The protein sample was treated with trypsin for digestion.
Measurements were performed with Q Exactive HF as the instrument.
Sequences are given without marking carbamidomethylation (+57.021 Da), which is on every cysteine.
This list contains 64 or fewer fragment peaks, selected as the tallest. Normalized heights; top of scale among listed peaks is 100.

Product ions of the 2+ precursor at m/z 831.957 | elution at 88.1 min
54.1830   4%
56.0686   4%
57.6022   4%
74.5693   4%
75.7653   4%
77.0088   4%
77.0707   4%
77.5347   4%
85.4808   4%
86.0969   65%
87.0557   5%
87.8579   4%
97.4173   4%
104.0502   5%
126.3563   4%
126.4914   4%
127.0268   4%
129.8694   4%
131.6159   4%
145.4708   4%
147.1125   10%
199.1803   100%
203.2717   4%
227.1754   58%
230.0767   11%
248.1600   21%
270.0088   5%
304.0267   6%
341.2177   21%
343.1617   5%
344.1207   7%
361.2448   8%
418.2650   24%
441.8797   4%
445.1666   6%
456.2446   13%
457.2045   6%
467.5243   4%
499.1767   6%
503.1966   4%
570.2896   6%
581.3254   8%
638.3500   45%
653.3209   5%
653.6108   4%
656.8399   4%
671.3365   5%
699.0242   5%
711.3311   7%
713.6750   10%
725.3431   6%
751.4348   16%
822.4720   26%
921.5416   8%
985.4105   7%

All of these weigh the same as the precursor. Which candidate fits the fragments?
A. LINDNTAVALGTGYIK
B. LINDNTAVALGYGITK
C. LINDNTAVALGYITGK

Which one? B, LINDNTAVALGYGITK. b and y ions matched in the spectrum: 11 for A, 14 for B and 12 for C.

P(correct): 99%
Assignments:
| m/z | ion |
|---|---|
| 86.0969 | Imm-L/I |
| 87.0557 | Imm-N |
| 147.1125 | y1 |
| 199.1803 | a2 |
| 227.1754 | b2 |
| 230.0767 | int. ND |
| 248.1600 | y2 |
| 341.2177 | b3 |
| 343.1617 | int. IND |
| 344.1207 | int. NDN |
| 361.2448 | y3 |
| 418.2650 | y4 |
| 445.1666 | int. NDNT |
| 456.2446 | b4 |
| 457.2045 | int. INDN |
| 570.2896 | b5 |
| 581.3254 | y5 |
| 638.3500 | y6 |
| 653.3209 | b6-H2O |
| 671.3365 | b6 |
| 725.3431 | b7-NH3 |
| 751.4348 | y7 |
| 822.4720 | y8 |
| 921.5416 | y9 |